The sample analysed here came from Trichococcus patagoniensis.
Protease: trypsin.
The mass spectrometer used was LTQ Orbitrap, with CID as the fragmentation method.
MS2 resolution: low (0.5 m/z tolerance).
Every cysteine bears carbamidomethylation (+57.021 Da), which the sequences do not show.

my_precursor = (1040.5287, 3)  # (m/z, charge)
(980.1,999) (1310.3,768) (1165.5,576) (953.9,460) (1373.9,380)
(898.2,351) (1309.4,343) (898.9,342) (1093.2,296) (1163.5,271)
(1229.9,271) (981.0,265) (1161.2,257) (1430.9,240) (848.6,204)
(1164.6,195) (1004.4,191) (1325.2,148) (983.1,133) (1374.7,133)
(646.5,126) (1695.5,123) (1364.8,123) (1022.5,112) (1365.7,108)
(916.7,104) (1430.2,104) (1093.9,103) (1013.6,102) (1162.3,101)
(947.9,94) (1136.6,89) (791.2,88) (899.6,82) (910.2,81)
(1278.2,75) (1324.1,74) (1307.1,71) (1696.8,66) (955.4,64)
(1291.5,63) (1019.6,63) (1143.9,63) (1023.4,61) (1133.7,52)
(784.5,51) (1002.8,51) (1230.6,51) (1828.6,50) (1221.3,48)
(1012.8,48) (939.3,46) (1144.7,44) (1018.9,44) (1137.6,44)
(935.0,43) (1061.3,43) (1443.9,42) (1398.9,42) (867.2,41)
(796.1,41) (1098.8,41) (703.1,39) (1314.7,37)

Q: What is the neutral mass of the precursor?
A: M = (m/z − 1.00728) × 3 = 3118.564 Da.

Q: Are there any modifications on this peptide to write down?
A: Yes. On the peptide: oxidation on M20.

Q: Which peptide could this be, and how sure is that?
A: IFIQCEGSLIYPMYIKPANM[Oxidation]GSSVGISK (confidence 0.98)

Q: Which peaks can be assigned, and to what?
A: {"1163.5": "y12", "1291.5": "y13", "646.5": "y13²⁺", "703.1": "y14²⁺", "784.5": "y15²⁺", "898.2": "y17²⁺", "980.1": "y18²⁺", "1093.2": "y20²⁺", "1136.6": "y21²⁺", "1165.5": "y22²⁺", "1229.9": "y23²⁺", "1373.9": "y25²⁺", "1430.2": "y26²⁺", "953.9": "y26³⁺", "1002.8": "y27³⁺", "791.2": "b6", "1443.9": "b26²⁺", "1364.8": "y25-H2O²⁺", "1309.4": "y24²⁺ or b23²⁺", "1164.6": "y12 isotope"}

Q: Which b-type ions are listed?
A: b6 and b26.

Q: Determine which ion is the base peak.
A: You are looking at y18²⁺ at m/z 980.1, which corresponds to the last 18 residues (YPMYIKPANMGSSVGISK), charge 2+.